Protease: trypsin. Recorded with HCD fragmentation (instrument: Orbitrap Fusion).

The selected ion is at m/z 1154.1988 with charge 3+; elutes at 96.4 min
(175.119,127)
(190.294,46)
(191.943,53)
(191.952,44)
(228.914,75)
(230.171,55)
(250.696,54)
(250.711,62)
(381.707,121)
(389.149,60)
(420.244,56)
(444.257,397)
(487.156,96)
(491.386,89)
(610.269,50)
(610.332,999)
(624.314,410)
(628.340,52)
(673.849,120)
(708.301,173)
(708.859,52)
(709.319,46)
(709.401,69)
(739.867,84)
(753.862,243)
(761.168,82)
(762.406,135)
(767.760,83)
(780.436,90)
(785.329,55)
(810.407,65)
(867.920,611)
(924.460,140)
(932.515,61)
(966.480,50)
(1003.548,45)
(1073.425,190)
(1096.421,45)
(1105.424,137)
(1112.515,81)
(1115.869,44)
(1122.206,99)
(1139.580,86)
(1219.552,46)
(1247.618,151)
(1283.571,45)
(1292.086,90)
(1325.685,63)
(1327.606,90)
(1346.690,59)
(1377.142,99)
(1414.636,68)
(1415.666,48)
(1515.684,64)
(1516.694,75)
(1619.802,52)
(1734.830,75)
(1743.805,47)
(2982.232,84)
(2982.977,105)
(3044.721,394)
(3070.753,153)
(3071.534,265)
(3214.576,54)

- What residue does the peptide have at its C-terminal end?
  Arginine, R.

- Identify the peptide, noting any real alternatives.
  [+304.2071]-GREDAVAEDVC[+57.0215]IDLTC[+57.0215]DSGSQAVPS[+79.9663]PATR
ID confidence: very high, 99%

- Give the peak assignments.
  * 175.119 = y1
* 444.257 = y4
* 762.406 = b4
* 381.707 = b4++
* 932.515 = b6
* 1003.548 = b7
* 1247.618 = b9
* 624.314 = b9++
* 1346.690 = b10
* 673.849 = b10++
* 753.862 = b11++
* 1619.802 = b12
* 810.407 = b12++
* 1734.830 = b13
* 867.920 = b13++
* 924.460 = b14++
* 1112.515 = b17++
* 1292.086 = b21++
* 1327.606 = b22++
* 1377.142 = b23++
* 610.332 = y6-H3PO4
* 709.401 = y7-H3PO4
* 780.436 = y8-H3PO4
* 1139.580 = y12-H3PO4
* 1219.552 = y12-H2O
* 1414.636 = y14-H3PO4
* 1515.684 = y15-H3PO4
* 1743.805 = y17-H3PO4
* 966.480 = b15-NH3++
* 1283.571 = b21-NH3++
* 389.149 = internal C[+57.0215]ID
* 1516.694 = y15-H3PO4 M+1

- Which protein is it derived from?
  TP53-binding protein 1 (Tp53bp1, P70399), residues 598 to 626 (not unique: other genes encoding it, 1).

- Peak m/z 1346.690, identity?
  At m/z 1346.690 the ion is b10, which denotes the first 10 residues (GREDAVAEDV), charge 1+.